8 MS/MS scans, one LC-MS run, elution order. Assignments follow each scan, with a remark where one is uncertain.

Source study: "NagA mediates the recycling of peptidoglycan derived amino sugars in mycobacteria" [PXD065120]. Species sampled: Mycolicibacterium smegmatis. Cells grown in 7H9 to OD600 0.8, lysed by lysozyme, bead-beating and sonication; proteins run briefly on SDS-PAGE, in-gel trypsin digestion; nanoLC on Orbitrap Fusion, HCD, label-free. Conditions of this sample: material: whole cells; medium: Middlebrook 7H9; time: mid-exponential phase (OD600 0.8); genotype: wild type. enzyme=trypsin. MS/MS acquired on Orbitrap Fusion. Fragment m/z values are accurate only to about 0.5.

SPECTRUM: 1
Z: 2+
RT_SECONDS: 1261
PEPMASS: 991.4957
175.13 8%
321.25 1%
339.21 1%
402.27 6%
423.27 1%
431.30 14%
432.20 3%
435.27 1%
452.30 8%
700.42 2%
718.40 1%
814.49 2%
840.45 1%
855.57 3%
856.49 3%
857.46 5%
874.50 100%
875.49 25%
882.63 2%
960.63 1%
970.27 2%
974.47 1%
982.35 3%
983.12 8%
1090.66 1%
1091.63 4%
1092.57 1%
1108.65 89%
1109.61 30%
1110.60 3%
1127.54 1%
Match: MYPTELPYISALHQYR [tentative, 60%]
Marked peaks: 175.13 y1, 856.49 y7-H2O, 857.46 y7-NH3, 874.50 y7, 875.49 y7 isotope, 1091.63 b9-NH3, 1092.57 b9-NH3 isotope, 1108.65 b9, 1109.61 b9 isotope

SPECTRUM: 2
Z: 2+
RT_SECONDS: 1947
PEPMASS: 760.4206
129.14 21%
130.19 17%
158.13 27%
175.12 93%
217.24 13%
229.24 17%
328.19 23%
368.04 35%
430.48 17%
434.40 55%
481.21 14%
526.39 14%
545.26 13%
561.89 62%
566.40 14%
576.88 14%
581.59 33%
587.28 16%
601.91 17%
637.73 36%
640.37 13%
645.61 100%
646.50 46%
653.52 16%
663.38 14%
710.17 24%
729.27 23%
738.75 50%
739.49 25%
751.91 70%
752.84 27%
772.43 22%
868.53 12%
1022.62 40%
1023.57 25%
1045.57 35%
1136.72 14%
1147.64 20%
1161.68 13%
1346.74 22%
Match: TEHLGDRAPIALAR [confident, 99%]
Marked peaks: 158.13 y1-NH3, 175.12 y1, 229.24 y2-NH3, 368.04 b3, 430.48 y4, 434.40 y8++, 481.21 b4, 526.39 y5-NH3, 576.88 y11++, 581.59 b11++, 637.73 b12++, 640.37 y6, 645.61 y12++, 653.52 b6, 710.17 y13++, 751.91 prec-H2O++, 1022.62 y10-NH3, 1023.57 y10-NH3 isotope, 1161.68 b11

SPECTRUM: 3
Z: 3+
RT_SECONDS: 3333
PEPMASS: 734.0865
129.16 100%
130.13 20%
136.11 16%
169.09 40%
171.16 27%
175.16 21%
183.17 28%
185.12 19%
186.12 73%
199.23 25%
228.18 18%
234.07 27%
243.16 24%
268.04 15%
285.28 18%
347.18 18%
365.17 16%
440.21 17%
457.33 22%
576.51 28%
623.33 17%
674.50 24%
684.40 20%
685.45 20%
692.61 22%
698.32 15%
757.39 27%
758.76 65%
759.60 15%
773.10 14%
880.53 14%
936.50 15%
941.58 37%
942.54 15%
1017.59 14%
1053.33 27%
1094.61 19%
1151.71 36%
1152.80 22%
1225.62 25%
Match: LASGPGTTPPAVPLGTVVQPGKR [fairly confident, 90%]
Marked peaks: 175.16 y1, 185.12 b2, 285.28 y2-H2O, 440.21 y4-NH3 or b10++, 457.33 y4, 576.51 y11++, 684.40 y6, 685.45 b8, 758.76 y15++ or b17++, 936.50 y19++, 941.58 y9, 942.54 y9 isotope, 1151.71 y11, 1152.80 y11 isotope

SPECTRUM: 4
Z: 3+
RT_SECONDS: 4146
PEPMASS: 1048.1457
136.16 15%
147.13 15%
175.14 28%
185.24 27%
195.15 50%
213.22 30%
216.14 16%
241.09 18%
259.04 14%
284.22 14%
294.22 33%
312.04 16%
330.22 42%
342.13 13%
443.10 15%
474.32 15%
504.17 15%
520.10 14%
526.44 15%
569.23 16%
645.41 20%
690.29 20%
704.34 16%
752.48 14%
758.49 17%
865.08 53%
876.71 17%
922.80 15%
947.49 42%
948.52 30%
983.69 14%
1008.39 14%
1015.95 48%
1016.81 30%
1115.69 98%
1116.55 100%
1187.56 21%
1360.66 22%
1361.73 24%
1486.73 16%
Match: GHVFNALGDC[+57.0215]LDDPGYGKDFEHWSIHR [fairly confident, 90%]
Marked peaks: 136.16 imm(Y), 175.14 y1, 195.15 b2, 213.22 y3++, 294.22 b3, 312.04 y2, 865.08 y14++, 922.80 y15++, 947.49 y7-NH3, 948.52 y7-NH3 isotope, 983.69 y25+++, 1116.55 y18++

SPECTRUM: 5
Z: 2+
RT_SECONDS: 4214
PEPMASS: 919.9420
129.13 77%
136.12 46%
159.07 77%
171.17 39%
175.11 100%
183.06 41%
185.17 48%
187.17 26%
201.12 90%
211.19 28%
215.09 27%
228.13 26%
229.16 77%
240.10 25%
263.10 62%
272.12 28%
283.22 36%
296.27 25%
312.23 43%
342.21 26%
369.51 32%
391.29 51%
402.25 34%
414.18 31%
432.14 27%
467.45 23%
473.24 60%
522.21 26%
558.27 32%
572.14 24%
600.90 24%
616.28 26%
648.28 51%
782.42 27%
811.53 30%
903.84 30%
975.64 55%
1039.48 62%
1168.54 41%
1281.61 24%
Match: EVITDLENNYSGISER [confident, 99%]
Marked peaks: 136.12 imm(Y), 175.11 y1, 201.12 a2, 211.19 b2-H2O, 229.16 b2, 342.21 b3, 391.29 y3, 558.27 b5, 648.28 y6, 782.42 b7-H2O, 811.53 y7, 1039.48 y9, 1168.54 y10, 1281.61 y11

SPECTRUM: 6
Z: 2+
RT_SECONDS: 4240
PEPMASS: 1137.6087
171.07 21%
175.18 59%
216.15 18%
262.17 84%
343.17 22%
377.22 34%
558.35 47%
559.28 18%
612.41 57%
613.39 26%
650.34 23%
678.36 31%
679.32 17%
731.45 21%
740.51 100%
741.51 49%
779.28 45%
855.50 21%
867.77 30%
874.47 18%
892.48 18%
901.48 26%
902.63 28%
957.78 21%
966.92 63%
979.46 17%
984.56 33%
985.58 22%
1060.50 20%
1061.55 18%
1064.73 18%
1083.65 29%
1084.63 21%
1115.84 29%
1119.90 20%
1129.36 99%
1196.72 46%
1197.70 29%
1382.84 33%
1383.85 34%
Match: RSAHVVELTAVTADAHAALWR [fairly confident, 90%]
Marked peaks: 175.18 y1, 216.15 a2, 343.17 y2-H2O, 650.34 b6, 779.28 b7, 874.47 b8-H2O, 892.48 b8, 957.78 b19++, 1064.73 b10, 1382.84 y13, 1383.85 y13 isotope

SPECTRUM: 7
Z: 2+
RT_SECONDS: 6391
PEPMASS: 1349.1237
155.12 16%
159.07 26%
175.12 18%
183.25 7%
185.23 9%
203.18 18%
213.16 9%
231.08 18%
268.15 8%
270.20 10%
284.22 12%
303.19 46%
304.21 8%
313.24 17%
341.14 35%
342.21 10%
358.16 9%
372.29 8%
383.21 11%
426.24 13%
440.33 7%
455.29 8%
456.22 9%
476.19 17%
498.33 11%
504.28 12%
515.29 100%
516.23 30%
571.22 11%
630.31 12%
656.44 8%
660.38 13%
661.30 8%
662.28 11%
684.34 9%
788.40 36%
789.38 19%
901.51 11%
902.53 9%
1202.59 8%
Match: VMLPGWYGTGSAFENWIGTDPDGAR [fairly confident, 90%]
Marked peaks: 159.07 imm(W), 175.12 y1, 203.18 a2, 213.16 b2-H2O, 231.08 b2, 303.19 y3, 498.33 b5, 515.29 y5, 516.23 y5 isotope, 630.31 y6, 656.44 a6, 684.34 b6, 788.40 y8, 789.38 y8 isotope, 901.51 y9, 1202.59 b12-H2O

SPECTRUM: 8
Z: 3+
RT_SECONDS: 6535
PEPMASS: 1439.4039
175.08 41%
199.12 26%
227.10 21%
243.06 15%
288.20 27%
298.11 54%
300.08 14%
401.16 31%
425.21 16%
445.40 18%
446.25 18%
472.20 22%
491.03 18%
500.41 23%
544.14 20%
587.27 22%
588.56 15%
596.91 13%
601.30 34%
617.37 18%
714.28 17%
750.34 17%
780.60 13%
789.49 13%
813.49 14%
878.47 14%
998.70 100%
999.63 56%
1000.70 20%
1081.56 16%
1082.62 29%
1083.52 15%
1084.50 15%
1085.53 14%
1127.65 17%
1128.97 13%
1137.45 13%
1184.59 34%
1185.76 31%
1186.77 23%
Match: IDDGALEVALGDDKVTGLSVPEAFVGYTGELGEPQWSVLLR [fairly confident, 90%]
Marked peaks: 175.08 y1, 288.20 y2, 401.16 b4, 472.20 b5, 500.41 y4, 587.27 y5, 714.28 b7, 813.49 b8, 998.70 y8, 999.63 y8 isotope, 1127.65 y9, 1184.59 y10, 1185.76 y10 isotope